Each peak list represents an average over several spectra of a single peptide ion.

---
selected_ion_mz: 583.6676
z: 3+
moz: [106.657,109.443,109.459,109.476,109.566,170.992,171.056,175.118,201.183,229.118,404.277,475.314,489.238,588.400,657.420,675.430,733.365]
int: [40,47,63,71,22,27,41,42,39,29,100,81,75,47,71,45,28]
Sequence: [iTRAQ8plex]-VALSIVEMLGQER
Match confidence: 0.99
Lower-ranked matches: n/a
Monoisotopic mass: 1747.9809 Da
Backbone bonds with an ion: 7 of 12
Peaks accounted for:
| m/z | ion |
|---|---|
| 404.277 | b1 |
| 475.314 | b2 |
| 489.238 | y4 |
| 657.420 | b4-H2O |
| 588.400 | b3 |
| 675.430 | b4 |
| 175.118 | y1 |
| 229.118 | internal VE |
| 733.365 | y6 |

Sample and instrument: Sample organism: Arabidopsis thaliana. Fragmentation: HCD.